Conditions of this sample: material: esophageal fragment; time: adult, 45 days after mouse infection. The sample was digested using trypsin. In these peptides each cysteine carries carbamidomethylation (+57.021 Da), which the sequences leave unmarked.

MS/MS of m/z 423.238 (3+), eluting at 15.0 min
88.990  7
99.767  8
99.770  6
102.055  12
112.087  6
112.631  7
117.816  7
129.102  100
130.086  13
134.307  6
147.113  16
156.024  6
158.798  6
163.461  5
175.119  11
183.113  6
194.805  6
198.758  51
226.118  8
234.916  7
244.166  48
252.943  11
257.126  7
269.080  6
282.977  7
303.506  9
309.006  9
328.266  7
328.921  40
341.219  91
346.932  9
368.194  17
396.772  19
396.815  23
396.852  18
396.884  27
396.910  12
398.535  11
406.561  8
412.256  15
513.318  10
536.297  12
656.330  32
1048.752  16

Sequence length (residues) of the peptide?
Number of residues: 12.

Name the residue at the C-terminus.
Lysine (K)

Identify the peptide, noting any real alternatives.
* KAANKVDEAPPK (0.99)

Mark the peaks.
y1-H2O (129.10), y3 (341.22), y2 (244.17), y6 (656.33), b4-NH3 (368.19), y1 (147.11), y4 (412.26), y1-NH3 (130.09), immonium E (102.06), b5 (513.32), int AAN (257.13), b2-NH3 (183.11)

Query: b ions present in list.
b5.

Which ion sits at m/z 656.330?
The peak at m/z 656.330 belongs to y6, i.e. the last 6 residues (DEAPPK), charge 1+.

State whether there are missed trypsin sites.
Missed cleavages: 2; C-terminal to K1 and K5.

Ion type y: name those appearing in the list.
y1, y2, y3, y4 and y6.